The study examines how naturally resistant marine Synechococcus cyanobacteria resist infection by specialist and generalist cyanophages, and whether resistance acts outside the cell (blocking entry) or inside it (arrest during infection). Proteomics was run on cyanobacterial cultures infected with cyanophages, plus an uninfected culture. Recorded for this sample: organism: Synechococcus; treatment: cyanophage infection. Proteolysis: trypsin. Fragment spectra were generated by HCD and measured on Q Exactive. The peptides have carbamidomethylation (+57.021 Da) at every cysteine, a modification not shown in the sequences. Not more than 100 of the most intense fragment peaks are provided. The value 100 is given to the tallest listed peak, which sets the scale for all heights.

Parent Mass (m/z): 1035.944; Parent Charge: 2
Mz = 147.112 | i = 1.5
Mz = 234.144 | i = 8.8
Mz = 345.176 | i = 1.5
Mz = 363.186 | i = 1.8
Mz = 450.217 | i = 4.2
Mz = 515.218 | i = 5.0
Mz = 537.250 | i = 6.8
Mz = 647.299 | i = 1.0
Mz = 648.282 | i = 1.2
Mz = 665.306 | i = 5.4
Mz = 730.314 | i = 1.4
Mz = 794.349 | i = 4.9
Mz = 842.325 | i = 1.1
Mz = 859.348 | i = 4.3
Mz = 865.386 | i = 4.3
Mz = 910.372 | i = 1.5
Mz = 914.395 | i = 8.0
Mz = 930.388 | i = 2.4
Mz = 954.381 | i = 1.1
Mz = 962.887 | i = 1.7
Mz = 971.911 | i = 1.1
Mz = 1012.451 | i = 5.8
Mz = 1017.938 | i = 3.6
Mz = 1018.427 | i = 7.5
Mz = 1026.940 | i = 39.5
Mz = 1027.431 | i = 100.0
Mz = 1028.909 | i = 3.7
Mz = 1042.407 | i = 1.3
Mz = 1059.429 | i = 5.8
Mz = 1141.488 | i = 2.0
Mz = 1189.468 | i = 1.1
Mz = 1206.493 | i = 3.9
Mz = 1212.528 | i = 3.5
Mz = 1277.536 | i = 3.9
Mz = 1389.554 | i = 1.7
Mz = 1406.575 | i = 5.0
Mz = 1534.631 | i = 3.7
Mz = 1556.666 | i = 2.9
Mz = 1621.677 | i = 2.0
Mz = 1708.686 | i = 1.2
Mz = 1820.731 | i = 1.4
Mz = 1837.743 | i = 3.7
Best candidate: QDRDSGAEAEFAEQSSESK, probability 0.99
PTMs: none
Elemental formula: C82H127N25O38
Calculated mass: 2069.8774 Da
Cleavages seen: 15 of 18
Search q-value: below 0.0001
Residues whose order the peaks leave open: R3-D4, S5-A7
Peak assignments: 147.112 y1, 234.144 y2, 363.186 y3, 450.217 y4, 537.250 y5, 665.306 y6, 794.349 y7, 865.386 y8, 1012.451 y9, 1141.488 y10, 1212.528 y11, 1556.666 y15, 914.395 y17(2+), 971.911 y18(2+), 515.218 b4, 730.314 b7, 859.348 b8, 930.388 b9, 1059.429 b10, 1206.493 b11, 1277.536 b12, 1406.575 b13, 1534.631 b14, 1621.677 b15, 1708.686 b16, 1837.743 b17, 962.887 b18(2+), 345.176 y3-18, 647.299 y6-18, 648.282 y6-17, 842.325 b8-17, 1042.407 b10-17, 1189.468 b11-17, 1389.554 b13-17, 910.372 b17-18(2+), 954.381 b18-17(2+), 1026.940 p-18(2+), 1027.431 p-17(2+)